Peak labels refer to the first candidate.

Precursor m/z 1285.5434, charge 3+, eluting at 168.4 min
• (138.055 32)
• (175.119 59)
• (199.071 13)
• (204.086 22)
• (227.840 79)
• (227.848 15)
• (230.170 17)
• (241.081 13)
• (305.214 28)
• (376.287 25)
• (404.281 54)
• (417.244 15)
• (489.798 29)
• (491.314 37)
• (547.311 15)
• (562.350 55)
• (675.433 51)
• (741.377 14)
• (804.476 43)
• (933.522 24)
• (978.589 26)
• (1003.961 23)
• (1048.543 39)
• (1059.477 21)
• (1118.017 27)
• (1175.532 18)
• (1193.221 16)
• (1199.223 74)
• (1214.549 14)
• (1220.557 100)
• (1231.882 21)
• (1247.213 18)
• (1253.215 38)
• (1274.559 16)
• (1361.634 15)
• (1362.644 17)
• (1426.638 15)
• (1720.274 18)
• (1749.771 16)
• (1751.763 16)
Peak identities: 175.119 y1, 562.350 b3, 404.281 b1, 675.433 b4, 804.476 b5, 1048.543 b7, 491.314 b2, 489.798 y5++, 305.214 tag ion, 978.589 y5, 376.287 a1, 933.522 b6, 1362.644 b10-CH4SO isotope, 417.244 y3, 547.311 y6++, 1361.634 b10-CH4SO
Potential peptides:
* [TMTpro]-VSALEEDM[Oxidation]DDVES[Phospho]S[Phospho]EEEEEEDEK[TMTpro]LER [90%]
Mods: a TMTpro tag on the N-terminus, oxidation on M8, phosphorylation on S13, phosphorylation on S14 and a TMTpro tag on K23
Molecular formula: C138[13C]14H244N32[15N]4O73P2S
Precursor error: +1.3 ppm
Share of listed intensity explained: 45%
Bond coverage: 11 of 25
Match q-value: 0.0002
Source protein: Pre-mRNA-splicing factor 38A (PRPF38A, Q8NAV1)
Measured neutral mass: 3853.608 Da
Order not fixed by the main ion series: M8-E20, E22-K23, L24-E25

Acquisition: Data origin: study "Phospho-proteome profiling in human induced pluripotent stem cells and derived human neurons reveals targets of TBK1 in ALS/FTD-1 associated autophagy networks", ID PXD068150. The sample was sourced from Homo sapiens. The study identifies TBK1 phosphorylation targets linked to ALS/FTD by comparing isogenic induced pluripotent stem cell lines with different TBK1 genotypes, both as proliferating stem cells and as induced excitatory neurons. Samples were multiplexed with TMTpro 18-plex labels and analysed by phosphoproteomics normalised to protein abundance. Sample conditions: method: TMTpro 18-plex, Orbitrap HCD MS2. Enzymatic digestion was performed using trypsin. Method used for fragmentation: HCD.